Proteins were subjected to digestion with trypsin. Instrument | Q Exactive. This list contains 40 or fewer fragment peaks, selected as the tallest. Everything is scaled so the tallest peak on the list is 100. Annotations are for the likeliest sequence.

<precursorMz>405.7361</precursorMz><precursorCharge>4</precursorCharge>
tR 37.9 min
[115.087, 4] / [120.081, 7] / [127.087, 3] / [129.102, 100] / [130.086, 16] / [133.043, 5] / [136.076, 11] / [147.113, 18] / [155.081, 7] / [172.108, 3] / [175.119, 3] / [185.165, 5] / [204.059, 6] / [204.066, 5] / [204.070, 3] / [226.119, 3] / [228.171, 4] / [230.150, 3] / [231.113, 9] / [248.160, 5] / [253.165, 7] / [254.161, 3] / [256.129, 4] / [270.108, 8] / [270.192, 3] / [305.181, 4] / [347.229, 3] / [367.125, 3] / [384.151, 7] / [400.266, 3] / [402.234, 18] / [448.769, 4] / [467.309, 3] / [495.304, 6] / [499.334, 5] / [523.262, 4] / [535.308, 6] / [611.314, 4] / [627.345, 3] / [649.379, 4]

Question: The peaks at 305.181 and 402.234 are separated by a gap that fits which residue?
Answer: Here the gap is 97.053, a match for proline (P) with its residue mass of 97.053.

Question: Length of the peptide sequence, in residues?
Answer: 15 residues in total.

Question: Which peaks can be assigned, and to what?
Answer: 147.113 (y1 +K), 248.160 (y2 +T), 305.181 (y3 +G), 402.234 (y4 +P), 627.345 (y6 +PQ), 448.769 (y8++ +LR), 228.171 (b2 +VK), 611.314 (b6), 129.102 (y1-H2O), 130.086 (y1-NH3), 230.150 (y2-H2O), 649.379 (b12-H2O++), 256.129 (internal-PGT), 270.108 (internal-PGD), 384.151 (internal-PGDN), 495.304 (internal-LRPQ)

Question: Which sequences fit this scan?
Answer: VKPGDNLLRPQPGTK
Estimated confidence: high, 99%

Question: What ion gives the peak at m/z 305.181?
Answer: Ion y3 is the peak at m/z 305.181: the last 3 residues (GTK), charge 1+.